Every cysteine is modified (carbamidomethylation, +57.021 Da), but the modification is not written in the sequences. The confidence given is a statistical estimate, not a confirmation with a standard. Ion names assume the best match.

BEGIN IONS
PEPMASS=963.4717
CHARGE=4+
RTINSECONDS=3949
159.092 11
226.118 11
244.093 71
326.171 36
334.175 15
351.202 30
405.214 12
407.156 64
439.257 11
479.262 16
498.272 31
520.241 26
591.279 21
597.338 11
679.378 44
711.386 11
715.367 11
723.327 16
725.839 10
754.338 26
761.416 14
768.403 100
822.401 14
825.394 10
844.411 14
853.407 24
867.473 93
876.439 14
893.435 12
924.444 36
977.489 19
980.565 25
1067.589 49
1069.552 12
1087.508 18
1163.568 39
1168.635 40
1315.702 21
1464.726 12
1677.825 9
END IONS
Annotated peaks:
351.202 → y3 +GFK
498.272 → y4 +F
597.338 → y5 +V
711.386 → y6 +N
768.403 → y7 +G
867.473 → y8 +V
980.565 → y9 +I
1067.589 → y10 +S
1168.635 → y11 +T
1315.702 → y12 +F
1677.825 → y15 +TNM(ox)
1163.568 → y21 2+
244.093 → b2 +DQ
407.156 → b3 +Y
520.241 → b4 +I
591.279 → b5 +A
754.338 → b6 +Y
853.407 → b7 +V
924.444 → b8 +A
1087.508 → b9 +Y
334.175 → y3-NH3
326.171 → int PLD
405.214 → int QYI
439.257 → int PLDL
715.367 → int PLDLFE
Proposed peptide: DQYIAYVAYPLDLFEEGSVTNM(ox)FTSIVGNVFGFK (99%)
Mods: oxidation on M22
Formula: C180H260N38O54S
Calculated monoisotopic mass: 3849.8488 Da
Explained intensity: 78%
Bonds covered: 20 of 33
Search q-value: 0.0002
Precursor neutral mass: 3849.858 Da

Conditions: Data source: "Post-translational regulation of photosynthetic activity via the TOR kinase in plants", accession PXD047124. Source species: Nicotiana benthamiana. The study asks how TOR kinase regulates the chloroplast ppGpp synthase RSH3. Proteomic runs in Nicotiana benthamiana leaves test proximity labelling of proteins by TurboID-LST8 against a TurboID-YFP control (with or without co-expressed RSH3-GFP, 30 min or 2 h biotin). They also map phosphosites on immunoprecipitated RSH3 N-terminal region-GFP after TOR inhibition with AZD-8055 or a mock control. Digested with trypsin. Fragmentation: HCD; instrument: Q Exactive.